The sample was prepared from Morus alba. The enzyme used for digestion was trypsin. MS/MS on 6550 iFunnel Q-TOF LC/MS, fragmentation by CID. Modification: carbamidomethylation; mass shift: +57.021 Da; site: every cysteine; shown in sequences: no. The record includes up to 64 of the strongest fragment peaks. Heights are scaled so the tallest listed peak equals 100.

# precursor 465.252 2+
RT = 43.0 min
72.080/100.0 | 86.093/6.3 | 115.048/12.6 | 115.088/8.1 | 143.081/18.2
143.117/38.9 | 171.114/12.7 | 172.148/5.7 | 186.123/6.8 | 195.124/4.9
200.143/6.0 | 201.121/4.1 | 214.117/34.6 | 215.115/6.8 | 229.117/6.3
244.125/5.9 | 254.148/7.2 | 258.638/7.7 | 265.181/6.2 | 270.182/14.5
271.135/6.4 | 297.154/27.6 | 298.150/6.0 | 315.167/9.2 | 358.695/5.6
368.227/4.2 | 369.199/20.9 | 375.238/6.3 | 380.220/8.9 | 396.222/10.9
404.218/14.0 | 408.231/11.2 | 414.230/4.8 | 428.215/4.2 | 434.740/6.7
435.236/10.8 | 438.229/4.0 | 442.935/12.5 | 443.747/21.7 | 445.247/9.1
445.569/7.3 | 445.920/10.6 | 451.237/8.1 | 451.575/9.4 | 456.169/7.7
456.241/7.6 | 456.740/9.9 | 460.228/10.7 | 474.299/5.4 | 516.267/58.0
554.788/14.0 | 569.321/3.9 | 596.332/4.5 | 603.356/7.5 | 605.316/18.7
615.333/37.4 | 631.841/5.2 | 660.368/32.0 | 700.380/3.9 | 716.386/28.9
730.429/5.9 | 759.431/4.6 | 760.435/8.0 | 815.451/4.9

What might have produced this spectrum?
{"(carb)-AVTVFGHR": "85%"}

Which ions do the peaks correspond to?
{"369.199": "y3+", "516.267": "y4+", "258.638": "y4++", "615.333": "y5+", "716.386": "y6+", "358.695": "y6++", "815.451": "y7+", "408.231": "y7++", "115.048": "b1+", "214.117": "b2+", "315.167": "b3+", "414.230": "b4+", "297.154": "b3-H2O+", "396.222": "b4-H2O+", "186.123": "a2+", "456.241": "parent-H2O++", "456.740": "parent-NH3++", "72.080": "imm(V)"}

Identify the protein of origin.
Glyceraldehyde-3-phosphate dehydrogenase (L484_006727, W9RTC6, Morus notabilis), residues 78 to 85.

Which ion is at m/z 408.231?
You are looking at y7++ at m/z 408.231, which corresponds to the last 7 residues (VTVFGHR), charge 2+.

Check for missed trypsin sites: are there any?
No missed cleavages.

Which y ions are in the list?
y3, y4, y5, y6 and y7.